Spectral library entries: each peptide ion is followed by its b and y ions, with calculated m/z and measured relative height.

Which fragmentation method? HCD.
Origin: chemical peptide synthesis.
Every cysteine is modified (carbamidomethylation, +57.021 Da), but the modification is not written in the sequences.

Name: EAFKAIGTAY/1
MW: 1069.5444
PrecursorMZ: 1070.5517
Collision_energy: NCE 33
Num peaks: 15
182.081 2 y1
201.087 23 b2
253.118 2 y2
348.155 20 b3
411.187 2 y4
476.250 34 b4
524.271 2 y5
547.287 100 b5
595.309 2 y6
660.372 48 b6
717.393 12 b7
723.404 12 y7
818.441 8 b8
870.472 5 y8
889.478 11 b9

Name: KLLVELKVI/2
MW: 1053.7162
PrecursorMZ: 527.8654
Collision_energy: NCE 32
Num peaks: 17
132.102 29 y1
231.170 58 y2
242.186 54 b2
355.270 24 b3
359.265 27 y3
412.784 7 b7++
454.339 25 b4
462.318 64 b8++
472.349 14 y4
583.381 51 b5
601.392 15 y5
696.465 100 b6
700.460 16 y6
813.544 31 y7
824.560 70 b7
923.629 13 b8
926.628 14 y8

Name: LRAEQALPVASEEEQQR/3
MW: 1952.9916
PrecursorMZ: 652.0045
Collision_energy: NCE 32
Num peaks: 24
175.119 10 y1
270.192 1 b2
299.669 5 b5++
303.178 7 y2
335.188 11 b6++
391.730 13 b7++
431.236 11 y3
440.256 13 b8++
453.202 2 y7++
470.272 4 b4
488.720 1 y8++
560.279 19 y4
586.781 31 y10++
598.331 11 b5
669.368 73 b6
689.321 28 y5
782.452 100 b7
818.364 17 y6
905.396 42 y7
976.433 52 y8
978.573 11 b9
1049.610 6 b10
1075.501 11 y9
1172.554 40 y10

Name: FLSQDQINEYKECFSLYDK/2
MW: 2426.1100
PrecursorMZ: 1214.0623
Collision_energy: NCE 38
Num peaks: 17
147.113 48 y1
261.160 72 b2
262.140 95 y2
348.192 23 b3
425.203 100 y3
538.287 21 y4
591.277 27 b5
625.319 47 y5
719.336 7 b6
772.388 23 y6
798.356 6 y12++
932.418 36 y7
1061.461 30 y8
1189.556 17 y9
1352.619 22 y10
1481.662 8 y11
1595.705 20 y12

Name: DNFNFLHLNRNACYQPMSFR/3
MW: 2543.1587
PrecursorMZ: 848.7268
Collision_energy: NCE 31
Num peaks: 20
175.119 30 y1
230.077 77 b2
377.146 25 b3
491.188 20 b4
637.313 66 y5
638.257 18 b5
728.858 5 b12++
765.371 13 y6
772.348 51 y12++
808.873 7 b13++
828.890 68 y13++
888.400 18 b7
890.405 7 b14++
897.420 100 y14++
928.435 19 y7
953.962 69 y15++
1027.496 32 y16++
1084.517 31 y17++
1088.465 8 y8
1159.502 14 y9

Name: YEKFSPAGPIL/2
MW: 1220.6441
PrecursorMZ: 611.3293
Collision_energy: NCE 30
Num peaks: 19
132.102 9 y1
245.186 4 y2
293.113 19 b2
342.239 21 y3
399.260 9 y4
421.208 3 b3
440.714 13 b8++
489.240 40 b9++
545.782 4 b10++
567.350 26 y6
568.277 6 b4
654.382 4 y7
655.309 20 b5
752.361 2 b6
823.398 16 b7
880.420 100 b8
929.545 21 y9
1058.588 3 y10
1090.557 11 b10

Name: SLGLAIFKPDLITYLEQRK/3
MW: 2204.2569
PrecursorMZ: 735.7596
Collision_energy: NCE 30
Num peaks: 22
147.113 37 y1
201.123 79 b2
258.145 90 b3
303.214 6 y2
371.229 31 b4
418.735 28 y6++
431.272 17 y3
442.266 38 b5
469.259 39 y7++
555.350 12 b6
560.315 35 y4
673.399 34 y5
688.383 47 y11++
752.430 47 y12++
825.964 72 y13++
836.462 39 y6
882.506 56 y14++
918.025 100 y15++
937.510 59 y7
1003.078 75 y17++
1155.677 15 b11
1375.758 38 y11

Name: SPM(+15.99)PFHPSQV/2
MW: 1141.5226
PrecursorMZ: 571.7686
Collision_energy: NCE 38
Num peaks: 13
118.086 21 y1
185.092 64 b2
246.145 40 y2
332.127 15 b3
333.177 15 y3
357.157 7 b6++
405.684 10 b7++
430.230 100 y4
567.289 34 y5
576.249 10 b5
713.308 20 b6
811.410 84 y7
958.445 15 y8

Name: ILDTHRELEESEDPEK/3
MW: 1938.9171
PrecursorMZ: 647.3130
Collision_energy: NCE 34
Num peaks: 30
147.113 22 y1
187.108 1 y3++
227.175 11 b2
276.155 10 y2
342.202 5 b3
373.208 100 y3
433.230 4 b7++
443.250 1 b4
488.235 8 y4
489.772 2 b8++
554.293 5 b9++
617.278 3 y5
618.815 5 b10++
680.815 4 y11++
704.310 9 y6
736.410 1 b6
749.344 8 y12++
784.365 13 b13++
799.868 19 y13++
832.892 1 b14++
833.352 5 y7
857.382 50 y14++
865.453 3 b7
913.924 27 y15++
962.395 4 y8
978.537 2 b8
1075.479 2 y9
1204.522 1 y10
1236.622 2 b10
1567.724 3 b13

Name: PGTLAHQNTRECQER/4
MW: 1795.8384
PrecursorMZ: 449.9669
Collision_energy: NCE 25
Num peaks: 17
155.081 7 b2
175.119 6 y1
289.158 23 b6++
353.188 5 b7++
440.250 5 b5
453.206 16 y10+++
476.885 7 y11+++
489.725 5 y7++
514.579 10 y12+++
541.583 6 b14+++
546.746 19 y8++
548.262 24 y13+++
567.269 100 y14+++
577.309 4 b6
610.775 45 y9++
679.305 11 y10++
714.823 10 y11++

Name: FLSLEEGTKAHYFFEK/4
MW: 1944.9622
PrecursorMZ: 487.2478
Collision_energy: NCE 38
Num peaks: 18
147.113 100 y1
261.160 35 b2
276.155 43 y2
348.192 10 b3
423.224 66 y3
435.711 10 y6++
535.277 15 y8++
570.292 59 y4
607.314 6 b11++
614.311 35 y10++
678.833 30 y11++
733.356 43 y5
743.354 49 y12++
799.896 7 y13++
843.412 11 y14++
870.414 41 y6
941.452 39 y7
1227.616 10 y10

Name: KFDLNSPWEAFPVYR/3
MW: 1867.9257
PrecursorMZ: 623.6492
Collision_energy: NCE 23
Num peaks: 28
175.119 1 y1
267.655 26 y4++
338.182 2 y2
341.190 9 y5++
353.182 1 b6++
376.708 1 y6++
391.198 1 b3
401.708 2 b7++
437.251 4 y3
494.748 6 b8++
504.282 3 b4
534.303 100 y4
559.269 22 b9++
582.795 8 y9++
594.788 24 b10++
618.325 4 b5
626.311 2 y10++
668.322 9 b11++
681.372 31 y5
705.357 13 b6
752.409 31 y6
802.409 3 b7
881.452 16 y7
988.489 13 b8
1067.531 3 y8
1117.531 7 b9
1188.568 20 b10
1335.637 5 b11